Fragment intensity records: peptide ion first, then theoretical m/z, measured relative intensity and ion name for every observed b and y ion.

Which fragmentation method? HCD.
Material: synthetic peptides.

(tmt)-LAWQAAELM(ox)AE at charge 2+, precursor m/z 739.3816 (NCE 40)
1112.630   62 b8
999.546   781 b7
870.503   530 b6
799.466   822 b5
728.429   999 b4
600.371   562 b3
479.217   21 y4
414.291   781 b2
366.133   156 y3
343.254   406 b1
219.098   156 y2
148.060   208 y1

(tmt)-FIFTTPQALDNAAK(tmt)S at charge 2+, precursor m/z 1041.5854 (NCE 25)
1705.932   30 y14
1592.848   80 y13
1445.780   80 y12
1363.746   160 b10
1344.732   130 y11
1248.719   40 b9
1243.684   749 y10
1146.632   20 y9
1135.635   60 b8
1064.598   40 b7
1018.573   90 y8
989.064   899 b14++
947.536   110 y7
853.470   50 y14++
839.486   999 b5
834.452   130 y6
738.439   380 b4
719.425   599 y5
637.391   420 b3
622.346   30 y10++
605.382   130 y4
534.345   110 y3
490.323   549 b2
463.308   160 y2
377.239   290 b1

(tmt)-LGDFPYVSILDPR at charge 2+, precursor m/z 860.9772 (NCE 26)
1449.783   450 b11
1221.672   10 b9
1206.652   50 y10
1108.588   10 b8
1059.583   10 y9
1021.556   30 b7
922.487   10 b6
662.371   40 b4
515.303   140 b3
343.254   20 b1
272.172   999 y2
175.119   20 y1

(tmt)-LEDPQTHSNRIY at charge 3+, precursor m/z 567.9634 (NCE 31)
1018.506   30 y8
913.483   40 b6
890.448   190 y7
812.435   80 b5
789.400   180 y6
704.363   10 b10++
684.377   40 b4
652.341   240 y5
587.324   999 b3
565.309   50 y4
558.283   430 y9++
525.775   10 b7++
509.757   10 y8++
472.297   60 b2
445.728   40 y7++
395.204   80 y6++
343.254   20 b1
182.081   10 y1

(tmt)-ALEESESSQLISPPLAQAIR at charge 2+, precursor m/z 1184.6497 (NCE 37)
1955.008   20 y18
1696.923   70 y16
1609.891   30 y15
1503.774   80 b12
1480.848   130 y14
1416.742   140 b11
1393.816   100 y13
1306.784   70 y12
1303.658   270 b10
1190.574   320 b9
1178.726   200 y11
1065.641   260 y10
1062.515   110 b8
975.483   190 b7
952.557   689 y9
888.451   340 b6
865.525   999 y8
768.473   130 y7
759.409   230 b5
672.377   519 b4
671.420   30 y6
558.336   120 y5
543.334   589 b3
487.299   80 y4
414.291   440 b2
359.240   100 y3
301.207   719 b1
288.203   60 y2
175.119   320 y1

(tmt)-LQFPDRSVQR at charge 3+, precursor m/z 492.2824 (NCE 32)
1172.662   43 b8
830.461   485 b5
650.864   785 b9++
645.379   57 y5
618.381   642 b3
586.835   300 b8++
566.797   228 y9++
537.301   171 b7++
502.767   114 y8++
493.785   171 b6++
489.278   428 y4
471.313   999 b2
429.233   71 y7++
402.246   71 y3
343.254   214 b1
323.193   742 y5++
303.178   57 y2
175.119   599 y1